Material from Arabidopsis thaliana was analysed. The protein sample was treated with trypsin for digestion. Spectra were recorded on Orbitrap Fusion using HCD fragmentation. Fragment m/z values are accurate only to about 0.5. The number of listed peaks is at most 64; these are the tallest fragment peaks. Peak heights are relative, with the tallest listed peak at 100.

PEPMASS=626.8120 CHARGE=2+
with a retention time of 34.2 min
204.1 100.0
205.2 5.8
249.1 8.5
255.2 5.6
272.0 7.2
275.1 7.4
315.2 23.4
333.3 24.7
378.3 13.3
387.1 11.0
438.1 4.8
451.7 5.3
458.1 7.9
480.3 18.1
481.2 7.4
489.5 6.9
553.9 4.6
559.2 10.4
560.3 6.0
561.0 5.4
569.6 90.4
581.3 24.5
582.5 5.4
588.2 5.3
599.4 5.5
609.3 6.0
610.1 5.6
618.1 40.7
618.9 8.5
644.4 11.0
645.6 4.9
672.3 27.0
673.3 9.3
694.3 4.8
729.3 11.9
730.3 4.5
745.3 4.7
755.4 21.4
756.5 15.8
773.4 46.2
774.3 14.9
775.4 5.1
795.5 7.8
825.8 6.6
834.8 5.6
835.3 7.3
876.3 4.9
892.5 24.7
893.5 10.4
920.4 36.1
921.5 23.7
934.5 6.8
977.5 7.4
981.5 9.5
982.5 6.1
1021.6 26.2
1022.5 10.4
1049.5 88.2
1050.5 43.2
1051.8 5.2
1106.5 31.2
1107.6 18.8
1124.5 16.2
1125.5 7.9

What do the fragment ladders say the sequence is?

The neutral mass calculated from the precursor m/z 626.8120 and charge 2+ is 1251.609 Da.

y ions read from the C-terminal end; the starting point is water plus a proton (19.018):
y2 204.1: +185.1 = a gap that fits A + N, or G + K/Q (order open)
y3 333.3: +129.2 = E
y4 480.3: +147.0 = F
y5 581.3: +101.0 = T
y6 694.3: +113.0 = L/I
y7 795.5: +101.2 = T
y ion 981.5: +186.0 = a gap that fits W, or A + D, or E + G, or S + V (order open)
Last y ion to MH+: 271.1 = a gap that fits D + R (order open)

The b series goes from the N-terminus, and its starting value is a proton (1.007):
b2 272.0: +271.0 = a gap that fits D + R (order open)
b ion 458.1: +186.1 = a gap that fits W, or A + D, or E + G, or S + V (order open)
b ion 559.2: +101.1 = T
b ion 672.3: +113.1 = L/I
b ion 773.4: +101.1 = T
b ion 920.4: +147.0 = F
b ion 1049.5: +129.1 = E
b ion 1106.5: +57.0 = G
Difference between MH+ less water and the last b ion: 128.1 = K/Q

Together the steps give [gap 271.0][gap 186.1]TLTFEG(K/Q), with each open stretch written as its mass. Any L could be I.

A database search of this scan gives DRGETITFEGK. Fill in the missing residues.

271.0 Da is DR, whose residues add up to 271.128.
186.1 Da is GE, whose residues add up to 186.064.
Calculated mass 1251.610 Da; observed 1251.609 Da.

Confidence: high, 99%
Matched peaks: 204.1: y2, 333.3: y3, 480.3: y4, 581.3: y5, 694.3: y6, 795.5: y7, 981.5: y9, 569.6: y10 2+, 272.0: b2, 458.1: b4, 559.2: b5, 672.3: b6, 773.4: b7, 920.4: b8, 1049.5: b9, 1106.5: b10, 315.2: y3-H2O, 255.2: b2-NH3, 755.4: b7-H2O, 644.4: a6, 892.5: a8, 618.1: prec-H2O 2+, 481.2: y4 iso1, 582.5: y5 iso1, 673.3: b6 iso1, 774.3: b7 iso1, 921.5: b8 iso1, 982.5: y9 iso1, 1050.5: b9 iso1, 1107.6: b10 iso1